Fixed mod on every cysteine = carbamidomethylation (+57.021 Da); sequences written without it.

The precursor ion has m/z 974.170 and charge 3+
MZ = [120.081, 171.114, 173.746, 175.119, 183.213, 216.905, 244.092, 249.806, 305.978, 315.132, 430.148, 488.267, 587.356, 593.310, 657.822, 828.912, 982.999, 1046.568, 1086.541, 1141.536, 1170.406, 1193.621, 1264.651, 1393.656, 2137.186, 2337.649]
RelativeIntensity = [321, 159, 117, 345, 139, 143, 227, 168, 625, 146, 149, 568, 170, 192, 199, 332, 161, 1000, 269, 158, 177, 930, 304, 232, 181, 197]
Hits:
1. [+26.0157]-AGLSLKDM[+15.9949]DLVEVNEAFAPQYLAVER [very weak, 30%]
Peak assignments:
immonium F	120.081
int(GL)	171.114
y1	175.119
int(NE)	244.092
y8(2+)	488.267
y5	587.356
b11(2+)	593.310
b12(2+)	657.822
b15(2+)	828.912
y9	1046.568
b10	1086.541
y10	1193.621
y11	1264.651

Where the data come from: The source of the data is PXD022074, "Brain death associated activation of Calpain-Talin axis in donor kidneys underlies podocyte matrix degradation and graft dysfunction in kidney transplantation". The sample was prepared from Homo sapiens. Biopsies homogenised in RIPA with inhibitors; pools of five per outcome separated by SDS-PAGE, lanes cut into horizontal slices, in-gel reduction, alkylation and trypsin digestion; nano-UHPLC-MS/MS on Q Exactive HF, label-free. Conditions of this sample: run type: fraction series; material: kidney cortex biopsy, pooled; fraction: gel slice 15. The proteins had been digested by trypsin. The mass spectrometer was Q Exactive HF.